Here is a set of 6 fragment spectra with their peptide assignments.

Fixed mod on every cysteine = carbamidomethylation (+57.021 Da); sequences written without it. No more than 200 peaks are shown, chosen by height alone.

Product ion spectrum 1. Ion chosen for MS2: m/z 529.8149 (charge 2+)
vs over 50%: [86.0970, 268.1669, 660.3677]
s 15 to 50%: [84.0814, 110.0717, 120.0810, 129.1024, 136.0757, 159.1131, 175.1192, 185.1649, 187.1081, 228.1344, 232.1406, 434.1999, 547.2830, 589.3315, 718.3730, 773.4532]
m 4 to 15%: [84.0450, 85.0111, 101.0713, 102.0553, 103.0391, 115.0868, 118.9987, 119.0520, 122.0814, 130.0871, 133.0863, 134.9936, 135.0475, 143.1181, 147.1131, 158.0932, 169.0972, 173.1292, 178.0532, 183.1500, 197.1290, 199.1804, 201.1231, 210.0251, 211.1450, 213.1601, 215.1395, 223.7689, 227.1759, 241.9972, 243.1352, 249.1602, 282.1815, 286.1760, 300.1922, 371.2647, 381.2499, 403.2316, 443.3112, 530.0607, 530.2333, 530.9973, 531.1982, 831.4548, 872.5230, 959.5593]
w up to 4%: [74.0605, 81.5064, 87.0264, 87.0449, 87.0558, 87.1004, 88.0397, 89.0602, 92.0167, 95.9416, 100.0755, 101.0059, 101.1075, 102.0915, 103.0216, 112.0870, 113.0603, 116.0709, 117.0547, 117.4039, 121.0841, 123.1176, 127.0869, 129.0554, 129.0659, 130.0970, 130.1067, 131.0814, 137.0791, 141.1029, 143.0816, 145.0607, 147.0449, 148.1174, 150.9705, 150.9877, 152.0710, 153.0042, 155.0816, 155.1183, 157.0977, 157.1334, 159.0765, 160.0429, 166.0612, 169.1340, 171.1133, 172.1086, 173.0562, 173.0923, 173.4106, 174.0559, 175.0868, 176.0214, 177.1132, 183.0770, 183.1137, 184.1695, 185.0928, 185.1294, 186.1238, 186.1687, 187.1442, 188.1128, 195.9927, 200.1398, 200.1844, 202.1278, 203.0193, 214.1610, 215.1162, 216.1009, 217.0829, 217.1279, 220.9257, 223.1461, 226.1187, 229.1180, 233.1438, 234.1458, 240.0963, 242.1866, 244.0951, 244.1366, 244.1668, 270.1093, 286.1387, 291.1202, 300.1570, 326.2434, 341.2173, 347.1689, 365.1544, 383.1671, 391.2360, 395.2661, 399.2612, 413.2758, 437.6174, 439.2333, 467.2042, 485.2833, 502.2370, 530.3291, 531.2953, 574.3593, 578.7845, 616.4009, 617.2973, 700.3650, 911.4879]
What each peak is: 175.12 [y1], 232.14 [y2], 347.17 [y3], 434.20 [y4], 547.28 [y5], 660.37 [y6], 773.45 [y7], 872.52 [y8], 959.56 [y9], 187.11 [b2], 286.18 [b3], 399.26 [b4], 158.09 [y1-NH3], 215.12 [y2-NH3], 169.10 [b2-H2O], 268.17 [b3-H2O], 381.25 [b4-H2O], 159.11 [a2], 371.26 [a4], 145.06 [internal-DG-CO], 173.06 [internal-DG], 173.13 [internal-IS-CO], 183.11 [internal-IS-H2O], 185.16 [internal-VI-CO], 199.18 [internal-IL-CO], 201.12 [internal-IS], 213.16 [internal-VI], 227.18 [internal-IL], 282.18 [internal-SVI-H2O], 300.19 [internal-SVI], 326.24 [internal-VIL], 413.28 [internal-SVIL], 86.10 [imm L/I], 88.04 [imm D], 112.09 [imm R-NH3], 186.17 [internal-VI-CO+i], 188.11 [b2+i], 200.18 [internal-IL-CO+i], 202.13 [internal-IS+i], 214.16 [internal-VI+i], 233.14 [y2+i]
Peptide call: VSVILISDGR
Confidence: 0.99
Mods: none
Calculated mass: 1057.6132 Da
Organism: Saccharomyces cerevisiae
Observed mass: 1057.615 Da

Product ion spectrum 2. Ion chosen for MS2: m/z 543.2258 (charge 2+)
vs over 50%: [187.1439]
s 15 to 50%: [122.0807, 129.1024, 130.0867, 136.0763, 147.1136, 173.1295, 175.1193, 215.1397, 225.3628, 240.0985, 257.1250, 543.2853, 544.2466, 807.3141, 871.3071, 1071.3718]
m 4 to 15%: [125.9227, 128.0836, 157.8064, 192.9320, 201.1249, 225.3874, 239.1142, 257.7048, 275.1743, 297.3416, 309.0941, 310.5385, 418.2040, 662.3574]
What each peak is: 147.11 [y1], 275.17 [y2], 871.31 [y6], 215.14 [b2], 129.10 [y1-H2O], 130.09 [y1-NH3], 807.31 [y6-CH4SO], 187.14 [a2]
Peptide call: TIM[Oxidation]ECCQK
Confidence: 0.90
Mods: oxidation on M3
Calculated mass: 1084.4351 Da
Organism: Saccharomyces cerevisiae
Observed mass: 1084.437 Da

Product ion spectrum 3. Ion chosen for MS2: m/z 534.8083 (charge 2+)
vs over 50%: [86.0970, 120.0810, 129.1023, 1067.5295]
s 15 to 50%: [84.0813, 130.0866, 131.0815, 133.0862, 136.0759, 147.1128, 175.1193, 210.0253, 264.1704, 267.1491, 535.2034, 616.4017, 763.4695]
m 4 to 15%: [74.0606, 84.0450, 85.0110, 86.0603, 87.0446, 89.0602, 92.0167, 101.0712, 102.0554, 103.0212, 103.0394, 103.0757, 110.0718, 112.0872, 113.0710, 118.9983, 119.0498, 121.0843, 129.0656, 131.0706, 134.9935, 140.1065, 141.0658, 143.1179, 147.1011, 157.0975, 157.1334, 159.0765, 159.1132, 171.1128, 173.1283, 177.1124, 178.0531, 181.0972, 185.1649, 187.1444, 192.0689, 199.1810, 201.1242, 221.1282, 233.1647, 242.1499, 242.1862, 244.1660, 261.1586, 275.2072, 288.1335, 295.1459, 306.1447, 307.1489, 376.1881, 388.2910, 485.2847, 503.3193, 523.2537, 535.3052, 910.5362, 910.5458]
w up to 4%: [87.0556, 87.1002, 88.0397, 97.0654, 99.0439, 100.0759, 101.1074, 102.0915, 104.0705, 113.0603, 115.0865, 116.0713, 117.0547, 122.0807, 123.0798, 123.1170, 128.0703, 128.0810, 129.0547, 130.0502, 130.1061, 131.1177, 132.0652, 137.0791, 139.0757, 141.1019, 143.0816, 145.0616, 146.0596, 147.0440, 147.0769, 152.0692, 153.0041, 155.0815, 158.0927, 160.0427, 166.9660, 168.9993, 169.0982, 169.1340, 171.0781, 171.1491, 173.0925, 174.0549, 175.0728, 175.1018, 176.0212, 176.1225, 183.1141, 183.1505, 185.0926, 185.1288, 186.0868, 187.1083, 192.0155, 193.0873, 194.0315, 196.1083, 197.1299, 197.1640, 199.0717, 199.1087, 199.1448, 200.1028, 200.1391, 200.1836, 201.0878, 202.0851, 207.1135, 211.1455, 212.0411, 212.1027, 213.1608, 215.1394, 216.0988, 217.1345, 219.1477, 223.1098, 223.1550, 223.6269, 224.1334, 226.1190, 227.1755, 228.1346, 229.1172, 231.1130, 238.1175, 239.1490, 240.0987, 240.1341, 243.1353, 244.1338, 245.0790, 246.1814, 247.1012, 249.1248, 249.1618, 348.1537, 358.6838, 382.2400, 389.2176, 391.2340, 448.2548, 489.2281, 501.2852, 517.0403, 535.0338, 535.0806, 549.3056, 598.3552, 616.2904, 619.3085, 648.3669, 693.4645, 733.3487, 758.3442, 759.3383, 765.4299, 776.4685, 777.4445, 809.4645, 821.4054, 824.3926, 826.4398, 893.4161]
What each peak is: 147.11 [y1], 275.21 [y2], 388.29 [y3], 503.32 [y4], 616.40 [y5], 763.47 [y6], 382.24 [y6²⁺], 910.54 [y7], 159.08 [b2], 306.14 [b3], 129.10 [y1-H2O], 130.09 [y1-NH3], 141.07 [b2-H2O], 288.13 [b3-H2O], 131.08 [a2], 376.19 [internal-FLD], 523.25 [internal-FFLD], 74.06 [imm T], 84.08 [imm K-NH3], 86.10 [imm L/I], 88.04 [imm D], 101.11 [imm K], 120.08 [imm F], 87.10 [imm L/I+i], 121.08 [imm F+i], 130.11 [y1-H2O+i]
Peptide call: GTFFLDLKK
Confidence: 0.99
Mods: none
Calculated mass: 1067.6015 Da
Organism: Saccharomyces cerevisiae
Observed mass: 1067.602 Da

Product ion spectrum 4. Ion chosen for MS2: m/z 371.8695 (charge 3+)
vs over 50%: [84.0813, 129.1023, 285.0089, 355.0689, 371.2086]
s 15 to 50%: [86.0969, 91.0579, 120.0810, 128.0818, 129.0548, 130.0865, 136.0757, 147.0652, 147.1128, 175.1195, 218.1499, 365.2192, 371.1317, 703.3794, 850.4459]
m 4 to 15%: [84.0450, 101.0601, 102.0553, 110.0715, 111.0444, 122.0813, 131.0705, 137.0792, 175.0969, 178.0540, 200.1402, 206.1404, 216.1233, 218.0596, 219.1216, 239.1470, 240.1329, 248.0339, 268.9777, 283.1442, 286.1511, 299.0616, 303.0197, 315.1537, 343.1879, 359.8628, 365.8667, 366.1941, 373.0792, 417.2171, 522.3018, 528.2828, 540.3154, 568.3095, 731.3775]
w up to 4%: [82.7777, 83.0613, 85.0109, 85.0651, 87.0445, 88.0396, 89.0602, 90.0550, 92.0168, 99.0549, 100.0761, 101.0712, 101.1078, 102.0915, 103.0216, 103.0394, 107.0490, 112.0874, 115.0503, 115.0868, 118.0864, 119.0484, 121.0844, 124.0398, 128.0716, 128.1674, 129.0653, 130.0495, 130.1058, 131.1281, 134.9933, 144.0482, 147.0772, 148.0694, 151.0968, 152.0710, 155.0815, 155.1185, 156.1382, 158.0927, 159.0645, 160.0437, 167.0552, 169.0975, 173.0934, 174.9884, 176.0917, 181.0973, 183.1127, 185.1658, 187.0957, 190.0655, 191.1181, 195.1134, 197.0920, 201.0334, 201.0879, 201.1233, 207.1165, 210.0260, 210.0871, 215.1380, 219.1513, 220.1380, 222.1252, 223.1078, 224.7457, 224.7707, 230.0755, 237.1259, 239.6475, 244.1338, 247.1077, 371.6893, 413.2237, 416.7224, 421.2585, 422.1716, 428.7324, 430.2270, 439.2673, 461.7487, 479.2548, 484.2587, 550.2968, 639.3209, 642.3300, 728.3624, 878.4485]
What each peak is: 147.11 [y1], 218.15 [y2], 365.22 [y3], 183.11 [y3²⁺], 528.28 [y4], 728.36 [y6], 428.73 [y7²⁺], 129.10 [y1-H2O], 130.09 [y1-NH3], 200.14 [y2-H2O], 201.12 [y2-NH3], 240.13 [b2-H2O], 439.27 [b4-H2O], 220.14 [b4-H2O²⁺], 568.31 [b5-H2O], 731.38 [b6-H2O], 878.45 [b7-H2O], 102.06 [a1], 365.87 [prec-H2O³⁺], 366.19 [prec-NH3³⁺], 84.05 [imm E-H2O], 84.08 [imm K-NH3], 101.11 [imm K], 120.08 [imm F], 136.08 [imm Y], 121.08 [imm F+i], 130.11 [y1-H2O+i], 137.08 [imm Y+i], 219.15 [y2+i]
Peptide call: EKKAEYFAK
Confidence: 0.99
Mods: none
Calculated mass: 1112.5866 Da
Organism: Saccharomyces cerevisiae
Observed mass: 1112.587 Da

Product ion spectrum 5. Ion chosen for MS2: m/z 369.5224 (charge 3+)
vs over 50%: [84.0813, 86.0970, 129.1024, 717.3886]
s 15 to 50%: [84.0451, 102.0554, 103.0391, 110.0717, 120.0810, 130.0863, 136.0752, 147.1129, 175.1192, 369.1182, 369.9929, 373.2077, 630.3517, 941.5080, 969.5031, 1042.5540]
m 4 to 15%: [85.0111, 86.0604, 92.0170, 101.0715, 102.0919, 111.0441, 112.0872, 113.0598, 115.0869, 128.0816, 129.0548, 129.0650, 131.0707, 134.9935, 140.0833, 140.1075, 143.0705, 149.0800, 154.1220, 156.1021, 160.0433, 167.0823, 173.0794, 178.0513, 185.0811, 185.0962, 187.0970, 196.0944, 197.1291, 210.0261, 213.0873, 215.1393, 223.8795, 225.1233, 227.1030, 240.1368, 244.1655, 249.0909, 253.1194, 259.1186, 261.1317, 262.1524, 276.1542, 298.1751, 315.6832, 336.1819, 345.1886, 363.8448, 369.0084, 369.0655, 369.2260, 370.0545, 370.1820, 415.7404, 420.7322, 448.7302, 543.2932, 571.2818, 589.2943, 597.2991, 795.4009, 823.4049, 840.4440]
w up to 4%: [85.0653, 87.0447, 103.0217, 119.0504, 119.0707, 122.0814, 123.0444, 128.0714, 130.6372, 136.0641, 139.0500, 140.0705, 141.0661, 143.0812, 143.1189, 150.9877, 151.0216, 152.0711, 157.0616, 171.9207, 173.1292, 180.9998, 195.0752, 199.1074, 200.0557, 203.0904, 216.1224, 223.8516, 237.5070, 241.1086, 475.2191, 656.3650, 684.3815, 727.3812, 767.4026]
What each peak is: 147.11 [y1], 276.15 [y2], 373.21 [y3], 630.35 [y5], 315.68 [y5²⁺], 717.39 [y6], 415.74 [y7²⁺], 129.10 [y1-H2O], 130.09 [y1-NH3], 941.51 [y8-H2O], 213.09 [b2-CH4SO], 767.40 [b7-CH4SO], 249.09 [a2], 363.84 [prec-NH3³⁺], 345.19 [internal-STR], 84.05 [imm E-H2O], 84.08 [imm K-NH3], 86.10 [imm L/I], 102.06 [imm E], 112.09 [imm R-NH3]
Peptide call: M[Oxidation]ELSTRPEK
Confidence: 0.99
Mods: oxidation on M1
Calculated mass: 1105.5438 Da
Organism: Saccharomyces cerevisiae
Observed mass: 1105.545 Da

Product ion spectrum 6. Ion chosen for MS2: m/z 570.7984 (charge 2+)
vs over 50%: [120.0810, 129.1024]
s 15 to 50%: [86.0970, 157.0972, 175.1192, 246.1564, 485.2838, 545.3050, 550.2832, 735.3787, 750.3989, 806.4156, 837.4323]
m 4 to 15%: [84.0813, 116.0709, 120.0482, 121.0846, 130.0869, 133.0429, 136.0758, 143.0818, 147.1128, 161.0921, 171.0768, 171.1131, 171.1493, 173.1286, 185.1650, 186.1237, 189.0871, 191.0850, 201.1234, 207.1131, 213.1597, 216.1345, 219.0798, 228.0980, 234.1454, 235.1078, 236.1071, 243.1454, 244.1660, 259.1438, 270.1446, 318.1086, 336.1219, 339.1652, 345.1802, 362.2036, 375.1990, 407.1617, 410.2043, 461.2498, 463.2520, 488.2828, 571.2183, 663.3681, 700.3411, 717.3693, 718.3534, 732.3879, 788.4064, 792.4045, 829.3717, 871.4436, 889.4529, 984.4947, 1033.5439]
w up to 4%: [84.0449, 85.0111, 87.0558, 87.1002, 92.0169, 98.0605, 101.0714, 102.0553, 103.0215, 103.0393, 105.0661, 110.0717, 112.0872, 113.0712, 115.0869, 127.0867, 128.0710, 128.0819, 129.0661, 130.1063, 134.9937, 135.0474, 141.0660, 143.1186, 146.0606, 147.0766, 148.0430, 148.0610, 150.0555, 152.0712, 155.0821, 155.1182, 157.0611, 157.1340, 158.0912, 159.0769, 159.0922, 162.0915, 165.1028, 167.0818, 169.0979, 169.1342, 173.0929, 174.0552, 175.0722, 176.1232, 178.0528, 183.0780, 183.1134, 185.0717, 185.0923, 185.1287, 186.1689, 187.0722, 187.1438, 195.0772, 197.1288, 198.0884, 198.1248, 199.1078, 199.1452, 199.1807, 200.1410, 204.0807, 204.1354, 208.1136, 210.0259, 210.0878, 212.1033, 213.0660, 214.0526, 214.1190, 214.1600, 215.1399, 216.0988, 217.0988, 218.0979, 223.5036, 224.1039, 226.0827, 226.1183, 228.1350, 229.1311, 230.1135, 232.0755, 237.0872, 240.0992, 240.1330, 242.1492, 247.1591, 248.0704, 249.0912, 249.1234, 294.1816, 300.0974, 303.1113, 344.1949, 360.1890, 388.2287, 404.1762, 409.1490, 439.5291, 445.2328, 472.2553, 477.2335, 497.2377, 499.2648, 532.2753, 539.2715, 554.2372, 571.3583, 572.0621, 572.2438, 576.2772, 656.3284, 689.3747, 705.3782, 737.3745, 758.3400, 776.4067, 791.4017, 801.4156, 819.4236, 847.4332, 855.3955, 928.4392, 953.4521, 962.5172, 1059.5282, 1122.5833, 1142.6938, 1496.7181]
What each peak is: 147.11 [y1], 234.15 [y2], 362.20 [y3], 463.25 [y4], 550.28 [y5], 663.37 [y6], 750.40 [y7], 837.43 [y8], 984.49 [y9], 157.10 [b2], 130.09 [y1-NH3], 216.13 [y2-H2O], 344.19 [y3-H2O], 345.18 [y3-NH3], 532.28 [y5-H2O], 732.39 [y7-H2O], 819.42 [y8-H2O], 129.10 [a2], 147.08 [internal-SS-CO], 157.06 [internal-SS-H2O], 161.09 [internal-ST-CO], 171.08 [internal-ST-H2O], 173.13 [internal-SI-CO], 175.07 [internal-SS], 183.11 [internal-SI-H2O], 189.09 [internal-ST], 198.09 [internal-QS-H2O], 201.12 [internal-SI], 207.11 [internal-FS-CO], 212.10 [internal-TQ-H2O], 216.10 [internal-QS], 217.10 [internal-FS-H2O], 230.11 [internal-TQ], 235.11 [internal-FS], 404.18 [internal-STQS], 84.04 [imm Q-NH3], 84.08 [imm K-NH3], 86.10 [imm L/I], 101.07 [imm Q], 120.08 [imm F], 87.10 [imm L/I+i], 121.08 [imm F+i], 130.11 [a2+i]
Peptide call: GVFSSISTQSK
Confidence: 0.99
Mods: none
Calculated mass: 1139.5823 Da
Organism: Saccharomyces cerevisiae
Observed mass: 1139.582 Da

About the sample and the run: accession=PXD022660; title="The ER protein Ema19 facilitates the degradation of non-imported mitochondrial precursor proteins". Species in the dataset: Chlamydomonas reinhardtii and Saccharomyces cerevisiae. The protease used was trypsin. Instrument = Q Exactive HF. Fragments with a clear isotope pattern were recalculated as singly charged ions.